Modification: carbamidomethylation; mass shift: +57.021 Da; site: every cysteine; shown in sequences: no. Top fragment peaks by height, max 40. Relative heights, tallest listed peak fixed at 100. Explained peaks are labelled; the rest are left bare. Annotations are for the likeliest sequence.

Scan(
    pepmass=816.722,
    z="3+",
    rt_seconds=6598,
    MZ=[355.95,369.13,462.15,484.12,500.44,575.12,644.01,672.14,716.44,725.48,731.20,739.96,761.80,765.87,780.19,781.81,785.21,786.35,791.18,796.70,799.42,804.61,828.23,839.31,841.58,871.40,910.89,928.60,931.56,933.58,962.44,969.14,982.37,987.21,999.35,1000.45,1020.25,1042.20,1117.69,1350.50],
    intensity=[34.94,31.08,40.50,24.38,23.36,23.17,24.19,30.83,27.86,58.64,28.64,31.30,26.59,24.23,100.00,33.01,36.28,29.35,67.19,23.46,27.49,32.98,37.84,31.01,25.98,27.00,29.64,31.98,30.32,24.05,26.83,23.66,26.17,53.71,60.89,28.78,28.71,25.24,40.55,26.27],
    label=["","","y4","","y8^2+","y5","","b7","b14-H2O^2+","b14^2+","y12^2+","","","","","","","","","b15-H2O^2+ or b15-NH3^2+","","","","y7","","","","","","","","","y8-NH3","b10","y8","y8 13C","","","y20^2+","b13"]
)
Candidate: VN(+0.98)AEGTVDTVFSEVCTYLDSLK (confidence 80%) / other (confidence 20%)
Observed mass: 2447.144 Da

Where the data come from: Peptides were produced with trypsin as the protease. How were the ions fragmented? By CID. Fragment m/z values are accurate only to about 0.5.